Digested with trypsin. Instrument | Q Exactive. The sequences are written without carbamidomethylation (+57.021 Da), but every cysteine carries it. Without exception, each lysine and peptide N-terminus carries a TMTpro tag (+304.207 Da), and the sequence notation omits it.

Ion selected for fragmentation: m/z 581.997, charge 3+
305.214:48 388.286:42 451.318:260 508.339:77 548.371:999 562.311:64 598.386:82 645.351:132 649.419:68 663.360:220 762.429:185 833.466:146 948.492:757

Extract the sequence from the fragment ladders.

Given a precursor m/z of 581.997 and a charge of 3+, the neutral mass equals 1742.969 Da.

Beginning at water plus a proton (19.018), read the y ions from the C-terminus:
y1 451.318: +432.300 = K(+304.21)
y2 548.371: +97.053 = P
y3 649.419: +101.048 = T
How far from the last y ion to MH+? 1094.56 = unidentified residues

From a start of one proton (1.007), the b ions read from the N-terminal end:
b2 562.311: +561.304 = a gap (could be A + W, or C(+57.02) + P, or E + Q, after taking off the terminal +304.21, in either order)
b3 663.360: +101.049 = T
b4 762.429: +99.069 = V
b5 833.466: +71.037 = A
b6 948.492: +115.026 = D

b 948.492 plus y 649.419 differs from the neutral mass plus two protons by 147.07 = F

Together the steps give [gap 561.304]TVADFTPK, with each open stretch written as its mass.

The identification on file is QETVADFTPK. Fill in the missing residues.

561.304 Da is (tmtpro)-QE, whose residues add up to 561.308.
The whole peptide comes to 1742.970 Da, against 1742.969 measured.

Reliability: 99%
Annotation:
- 451.32: y1
- 548.37: y2
- 649.42: y3
- 562.31: b2
- 663.36: b3
- 762.43: b4
- 833.47: b5
- 948.49: b6
- 645.35: b3-18
- 305.21: tag ion